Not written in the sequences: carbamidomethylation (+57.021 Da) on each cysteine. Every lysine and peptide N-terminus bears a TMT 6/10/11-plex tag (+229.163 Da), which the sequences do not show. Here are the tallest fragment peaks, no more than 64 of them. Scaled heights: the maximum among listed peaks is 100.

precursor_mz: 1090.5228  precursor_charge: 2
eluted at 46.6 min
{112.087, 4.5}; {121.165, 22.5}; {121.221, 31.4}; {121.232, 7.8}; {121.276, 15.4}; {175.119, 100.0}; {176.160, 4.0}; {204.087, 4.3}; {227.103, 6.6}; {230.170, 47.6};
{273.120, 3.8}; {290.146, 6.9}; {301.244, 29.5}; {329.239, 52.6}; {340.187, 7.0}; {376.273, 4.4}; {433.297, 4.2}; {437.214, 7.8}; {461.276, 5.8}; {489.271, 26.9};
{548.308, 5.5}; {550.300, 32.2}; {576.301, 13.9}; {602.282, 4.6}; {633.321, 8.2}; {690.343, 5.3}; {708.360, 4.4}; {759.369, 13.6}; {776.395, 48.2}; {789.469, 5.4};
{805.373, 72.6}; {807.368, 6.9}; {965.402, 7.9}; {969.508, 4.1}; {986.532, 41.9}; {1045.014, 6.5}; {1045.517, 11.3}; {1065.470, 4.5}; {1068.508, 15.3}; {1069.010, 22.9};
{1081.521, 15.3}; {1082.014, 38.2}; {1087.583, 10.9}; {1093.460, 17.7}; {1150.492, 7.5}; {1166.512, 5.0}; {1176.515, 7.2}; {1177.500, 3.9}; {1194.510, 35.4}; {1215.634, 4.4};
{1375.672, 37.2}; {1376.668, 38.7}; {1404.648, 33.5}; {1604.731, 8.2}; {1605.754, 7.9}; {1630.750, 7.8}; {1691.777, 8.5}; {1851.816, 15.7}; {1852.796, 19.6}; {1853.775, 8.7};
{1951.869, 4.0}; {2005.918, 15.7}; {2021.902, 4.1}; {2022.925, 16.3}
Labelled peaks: 175.119 [y1 +R], 290.146 [y2 +D], 437.214 [y3 +F], 550.300 [y4 +L], 776.395 [y6 +PE], 986.532 [y8 +PL], 1087.583 [y9 +T], 1215.634 [y10 +Q], 1375.672 [y11 +C], 1604.731 [y14 +GGD], 1691.777 [y15 +S], 1851.816 [y16 +C], 329.239 [b1 +V], 489.271 [b2 +C], 576.301 [b3 +S], 633.321 [b4 +G], 690.343 [b5 +G], 805.373 [b6 +D], 965.402 [b7 +C], 1093.460 [b8 +Q], 1194.510 [b9 +T], 1404.648 [b11 +PL], 1630.750 [b13 +PE], 2005.918 [b16 +LFD], 273.120 [y2-NH3], 759.369 [y6-NH3], 969.508 [y8-NH3], 1176.515 [b9-H2O], 301.244 [a1], 461.276 [a2], 548.308 [a3], 1065.470 [a8], 1166.512 [a9], 1081.521 [precursor-H2O++], 1082.014 [precursor-NH3++], 227.103 [int(PE)], 340.187 [int(LPE)], 602.282 [int(PELFD)], 112.087 [immonium R-NH3], 230.170 [whole tag], 1376.668 [y11 M+1]
Putative IDs: {"VCSGGDCQTPLPELFDR": 0.99}
Theoretical neutral mass: 2179.0241 Da | Mass error: +3.2 ppm | Share of listed intensity explained: 78% | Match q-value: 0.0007 | Protein match: Prolactin (Prl, P01237) | Residues: 32-48 | Neutral mass: 2179.031 Da | Termini: one end was not made by the enzyme

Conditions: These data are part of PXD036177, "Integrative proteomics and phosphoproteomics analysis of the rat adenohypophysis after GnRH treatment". Sample: Rattus norvegicus. Experimental condition: material: adenohypophysis; multiplexed conditions: negative control and GnRH (gonadorelin) treated. The protease here was trypsin. Which instrument and fragmentation? Q Exactive HF and HCD.